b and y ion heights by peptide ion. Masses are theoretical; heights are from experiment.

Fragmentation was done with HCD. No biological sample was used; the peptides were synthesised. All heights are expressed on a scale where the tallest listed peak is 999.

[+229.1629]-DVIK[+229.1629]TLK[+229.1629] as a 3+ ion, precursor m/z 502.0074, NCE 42
m/z:345.197 height:999 ann:b1; m/z:376.276 height:619 ann:y1; m/z:444.266 height:539 ann:b2; m/z:457.807 height:150 ann:b4^2;
m/z:474.336 height:210 ann:y4^2; m/z:489.360 height:280 ann:y2; m/z:508.331 height:170 ann:b5^2; m/z:530.878 height:210 ann:y5^2;
m/z:557.350 height:280 ann:b3; m/z:564.873 height:110 ann:b6^2; m/z:580.413 height:370 ann:y6^2; m/z:590.407 height:380 ann:y3;
m/z:914.608 height:10 ann:b4; m/z:947.665 height:30 ann:y4

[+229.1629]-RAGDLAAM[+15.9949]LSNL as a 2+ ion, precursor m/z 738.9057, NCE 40
m/z:132.102 height:30 ann:y1; m/z:246.145 height:120 ann:y2; m/z:333.177 height:40 ann:y3; m/z:386.271 height:80 ann:b1;
m/z:407.243 height:380 ann:b6^2; m/z:442.761 height:999 ann:b7^2; m/z:514.330 height:30 ann:b3; m/z:516.279 height:799 ann:b8^2;
m/z:572.821 height:100 ann:b9^2; m/z:616.337 height:50 ann:b10^2; m/z:629.357 height:490 ann:b4; m/z:673.358 height:40 ann:b11^2;
m/z:742.441 height:100 ann:b5; m/z:813.478 height:190 ann:b6; m/z:884.515 height:330 ann:b7; m/z:1031.551 height:100 ann:b8

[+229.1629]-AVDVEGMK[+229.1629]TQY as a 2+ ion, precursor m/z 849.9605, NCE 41
m/z:182.081 height:60 ann:y1; m/z:301.207 height:450 ann:b1; m/z:310.140 height:20 ann:y2; m/z:400.276 height:160 ann:b2;
m/z:515.303 height:999 ann:b3; m/z:614.371 height:170 ann:b4; m/z:644.870 height:50 ann:b8^2; m/z:743.414 height:260 ann:b5;
m/z:768.445 height:150 ann:y4; m/z:800.435 height:280 ann:b6; m/z:899.486 height:50 ann:y5; m/z:931.476 height:120 ann:b7;
m/z:956.507 height:140 ann:y6; m/z:1085.550 height:70 ann:y7; m/z:1184.618 height:50 ann:y8; m/z:1398.714 height:30 ann:y10

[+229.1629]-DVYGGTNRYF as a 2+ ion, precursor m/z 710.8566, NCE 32
m/z:166.086 height:60 ann:y1; m/z:329.150 height:150 ann:y2; m/z:345.197 height:779 ann:b1; m/z:444.266 height:440 ann:b2;
m/z:485.251 height:50 ann:y3; m/z:538.762 height:20 ann:y9^2; m/z:546.785 height:999 ann:b8^2; m/z:599.294 height:50 ann:y4;
m/z:607.329 height:420 ann:b3; m/z:628.317 height:250 ann:b9^2; m/z:664.350 height:230 ann:b4; m/z:700.341 height:30 ann:y5;
m/z:721.372 height:280 ann:b5; m/z:757.363 height:70 ann:y6; m/z:814.384 height:280 ann:y7; m/z:822.419 height:200 ann:b6;
m/z:936.462 height:150 ann:b7; m/z:977.448 height:390 ann:y8; m/z:1076.516 height:629 ann:y9

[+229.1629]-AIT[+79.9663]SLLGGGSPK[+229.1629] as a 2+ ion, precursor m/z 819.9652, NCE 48
m/z:301.207 height:999 ann:b1; m/z:376.276 height:200 ann:y1; m/z:414.291 height:240 ann:b2; m/z:473.328 height:639 ann:y2;
m/z:560.361 height:50 ann:y3; m/z:617.382 height:50 ann:y4; m/z:674.403 height:50 ann:y5; m/z:731.425 height:110 ann:y6;
m/z:844.509 height:40 ann:y7; m/z:1044.625 height:10 ann:y9

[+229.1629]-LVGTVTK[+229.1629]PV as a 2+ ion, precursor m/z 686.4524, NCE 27
m/z:215.139 height:30 ann:y2; m/z:343.254 height:250 ann:b1; m/z:442.323 height:200 ann:b2; m/z:499.344 height:40 ann:b3;
m/z:572.397 height:40 ann:y3; m/z:579.387 height:999 ann:b7^2; m/z:600.392 height:40 ann:b4; m/z:627.913 height:20 ann:b8^2;
m/z:673.445 height:70 ann:y4; m/z:699.460 height:60 ann:b5; m/z:772.513 height:30 ann:y5; m/z:800.508 height:20 ann:b6;
m/z:873.561 height:10 ann:y6; m/z:930.582 height:80 ann:y7; m/z:1029.651 height:70 ann:y8

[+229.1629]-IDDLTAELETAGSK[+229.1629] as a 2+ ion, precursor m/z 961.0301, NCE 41
m/z:343.254 height:210 ann:b1; m/z:376.276 height:240 ann:y1; m/z:458.281 height:400 ann:b2; m/z:463.308 height:140 ann:y2;
m/z:520.329 height:290 ann:y3; m/z:573.308 height:999 ann:b3; m/z:591.366 height:170 ann:y4; m/z:686.392 height:190 ann:b4;
m/z:692.414 height:170 ann:y5; m/z:787.440 height:170 ann:b5; m/z:821.457 height:80 ann:y6; m/z:858.477 height:130 ann:b6;
m/z:934.541 height:70 ann:y7; m/z:987.520 height:210 ann:b7; m/z:1063.583 height:30 ann:y8; m/z:1100.604 height:60 ann:b8;
m/z:1134.620 height:30 ann:y9; m/z:1229.646 height:50 ann:b9; m/z:1235.668 height:30 ann:y10; m/z:1330.694 height:20 ann:b10;
m/z:1348.752 height:20 ann:y11